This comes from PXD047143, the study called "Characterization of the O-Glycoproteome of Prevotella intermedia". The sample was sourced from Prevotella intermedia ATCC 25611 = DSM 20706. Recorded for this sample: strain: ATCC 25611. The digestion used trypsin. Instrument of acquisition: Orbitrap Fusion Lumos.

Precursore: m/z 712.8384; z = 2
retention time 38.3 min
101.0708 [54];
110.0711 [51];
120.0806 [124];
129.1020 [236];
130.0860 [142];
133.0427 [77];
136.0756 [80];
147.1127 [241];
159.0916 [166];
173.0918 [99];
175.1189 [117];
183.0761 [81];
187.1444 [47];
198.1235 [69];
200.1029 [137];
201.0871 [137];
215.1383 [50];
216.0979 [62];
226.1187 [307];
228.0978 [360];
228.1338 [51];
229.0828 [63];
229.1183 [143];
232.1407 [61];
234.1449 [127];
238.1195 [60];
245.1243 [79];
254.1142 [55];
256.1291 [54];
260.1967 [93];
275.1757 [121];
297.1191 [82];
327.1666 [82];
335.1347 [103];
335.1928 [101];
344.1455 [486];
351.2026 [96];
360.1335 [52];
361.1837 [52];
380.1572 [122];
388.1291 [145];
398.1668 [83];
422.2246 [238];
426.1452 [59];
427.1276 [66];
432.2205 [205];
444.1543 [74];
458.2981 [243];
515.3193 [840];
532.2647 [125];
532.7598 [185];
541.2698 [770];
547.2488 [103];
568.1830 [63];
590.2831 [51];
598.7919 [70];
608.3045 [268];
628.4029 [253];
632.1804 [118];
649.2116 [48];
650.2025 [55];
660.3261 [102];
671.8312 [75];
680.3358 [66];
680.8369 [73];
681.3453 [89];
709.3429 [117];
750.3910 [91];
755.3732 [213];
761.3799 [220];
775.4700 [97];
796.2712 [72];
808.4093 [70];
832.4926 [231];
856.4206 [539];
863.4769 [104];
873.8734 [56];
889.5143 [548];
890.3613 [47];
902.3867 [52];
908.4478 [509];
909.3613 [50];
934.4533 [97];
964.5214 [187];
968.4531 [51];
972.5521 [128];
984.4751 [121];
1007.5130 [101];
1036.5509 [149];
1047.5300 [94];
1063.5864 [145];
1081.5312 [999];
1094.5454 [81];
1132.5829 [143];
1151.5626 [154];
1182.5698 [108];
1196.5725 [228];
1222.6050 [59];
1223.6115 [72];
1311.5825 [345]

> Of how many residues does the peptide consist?
A total of 12 residues.

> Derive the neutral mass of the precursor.
Mass (neutral) 1423.662 Da, computed as (m/z − 1.00728) × 2.

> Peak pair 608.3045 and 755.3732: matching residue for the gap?
A difference of 147.0687 is observed; it matches phenylalanine (F), residue mass 147.0684.

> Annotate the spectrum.
ion	m/z
imm. Q	101.0708
imm. F	120.0806
y1-H2O	129.1020
y1-NH3	130.0860
y1	147.1127
imm. W	159.0916
b2	229.1183
y2	234.1449
internal-PQT	327.1666
y3	335.1928
b3	344.1455
y4	422.2246
y9-H2O++	532.2647
y9-NH3++	532.7598
y9++	541.2698
y5	608.3045
y6	755.3732
y7	856.4206
y8	984.4751
y9	1081.5312
y11	1311.5825

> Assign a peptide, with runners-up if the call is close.
1. IN[+0.9840]DPQTFWSTSK 99%